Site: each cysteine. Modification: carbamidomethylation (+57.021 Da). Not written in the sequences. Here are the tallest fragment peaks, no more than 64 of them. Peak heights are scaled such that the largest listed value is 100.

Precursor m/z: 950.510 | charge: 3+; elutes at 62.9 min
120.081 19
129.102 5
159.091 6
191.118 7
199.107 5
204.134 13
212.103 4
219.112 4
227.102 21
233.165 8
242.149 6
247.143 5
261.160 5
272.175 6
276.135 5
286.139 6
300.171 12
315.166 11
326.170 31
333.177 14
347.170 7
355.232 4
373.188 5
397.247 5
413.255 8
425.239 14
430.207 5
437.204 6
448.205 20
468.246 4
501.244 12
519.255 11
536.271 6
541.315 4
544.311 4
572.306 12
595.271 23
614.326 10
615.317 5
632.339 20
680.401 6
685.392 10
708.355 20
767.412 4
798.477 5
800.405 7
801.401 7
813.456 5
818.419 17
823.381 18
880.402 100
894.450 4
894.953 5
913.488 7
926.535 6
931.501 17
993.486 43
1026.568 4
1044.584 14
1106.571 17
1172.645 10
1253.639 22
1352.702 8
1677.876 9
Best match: AFQTALWLLQPEVVFILGDIFDEGK
Probability: 0.99
Formula: C137H205N29O37
Theoretical neutral mass: 2848.5051 Da
Matched intensity: 91%
Cleavages seen: 19 of 24
Protein match: Metallophosphoesterase 1 (MPPE1, Q53F39)
Residues: 101-125
Taxon: Homo sapiens
Neutral mass: 2848.508 Da
Residues the ladder does not order: A1-F2, T4-A5, P11-V13, G24-K25
Interpreted peaks: immonium F at 120.08, y1-H2O at 129.10, immonium W at 159.09, a2 at 191.12, internal PE-CO at 199.11, y2 at 204.13, b2 at 219.11, internal PE at 227.10, internal FI-CO at 233.17, internal LQ at 242.15, internal VF at 247.14, internal FI at 261.16, internal LW-CO at 272.18, internal FQ at 276.14, internal LGD at 286.14, internal LW at 300.17, y3-H2O at 315.17, internal PEV at 326.17, y3 at 333.18, b3 at 347.17, internal LLQ at 355.23, internal LWL at 413.26, internal PEVV at 425.24, b4-H2O at 430.21, y4 at 448.21, internal LQPE at 468.25, b5-H2O at 501.24, b5 at 519.26, internal WLLQ at 541.32, internal PEVVF at 572.31, y5 at 595.27, b6-H2O at 614.33, b6-NH3 at 615.32, b6 at 632.34, internal PEVVFI at 685.39, y6 at 708.36, b7-H2O at 800.41, b7 at 818.42, y7 at 823.38, y8 at 880.40, y16-NH3++ at 894.95, b8-H2O at 913.49, b8 at 931.50, y9 at 993.49, b9-H2O at 1026.57, b9 at 1044.58, y10 at 1106.57, b10 at 1172.65, y11 at 1253.64, y12 at 1352.70, y15 at 1677.88

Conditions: The sample is from Homo sapiens. Proteins were cut into peptides with trypsin. Fragmented by HCD.